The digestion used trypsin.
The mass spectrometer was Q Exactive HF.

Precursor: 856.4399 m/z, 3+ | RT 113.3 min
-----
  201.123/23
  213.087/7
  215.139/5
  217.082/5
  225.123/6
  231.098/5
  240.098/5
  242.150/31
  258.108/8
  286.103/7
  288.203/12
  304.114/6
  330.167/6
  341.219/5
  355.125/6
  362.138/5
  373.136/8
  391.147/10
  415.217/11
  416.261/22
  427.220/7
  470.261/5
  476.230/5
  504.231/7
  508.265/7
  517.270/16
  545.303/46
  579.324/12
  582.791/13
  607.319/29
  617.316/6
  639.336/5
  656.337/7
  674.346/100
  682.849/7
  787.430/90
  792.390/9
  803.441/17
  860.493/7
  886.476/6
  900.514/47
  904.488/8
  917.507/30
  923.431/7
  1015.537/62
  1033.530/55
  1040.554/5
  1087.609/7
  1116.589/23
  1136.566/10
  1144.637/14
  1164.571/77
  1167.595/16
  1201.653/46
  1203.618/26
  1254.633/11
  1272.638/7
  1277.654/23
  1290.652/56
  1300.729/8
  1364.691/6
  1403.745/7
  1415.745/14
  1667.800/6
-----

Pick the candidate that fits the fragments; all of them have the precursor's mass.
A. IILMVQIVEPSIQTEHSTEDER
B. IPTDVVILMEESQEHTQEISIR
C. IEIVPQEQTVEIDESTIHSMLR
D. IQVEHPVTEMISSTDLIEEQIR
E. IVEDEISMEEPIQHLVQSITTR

Select D (IQVEHPVTEMISSTDLIEEQIR).

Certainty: 0.99
What each peak is: int(VT) at 201.123 | int(TE-H2O) at 213.087 | int(TD) at 217.082 | b2-NH3 at 225.123 | int(TE) at 231.098 | int(EQ-H2O) at 240.098 | b2 at 242.150 | int(EQ) at 258.108 | int(STD-H2O) at 286.103 | y2 at 288.203 | int(STD) at 304.114 | int(VTE) at 330.167 | b3 at 341.219 | int(TEM) at 362.138 | int(SSTD) at 391.147 | y3 at 416.261 | int(PVTE) at 427.220 | b4 at 470.261 | b9++ at 517.270 | y4 at 545.303 | a5 at 579.324 | b10++ at 582.791 | b5 at 607.319 | b11++ at 639.336 | y5-H2O at 656.337 | y5 at 674.346 | b12++ at 682.849 | y6 at 787.430 | b7 at 803.441 | b8-H2O at 886.476 | y7 at 900.514 | b8 at 904.488 | y8 at 1015.537 | b9 at 1033.530 | y9 at 1116.589 | b10 at 1164.571 | y10 at 1203.618 | y11-H2O at 1272.638 | b11 at 1277.654 | y11 at 1290.652 | b12 at 1364.691 | y12 at 1403.745 | b15 at 1667.800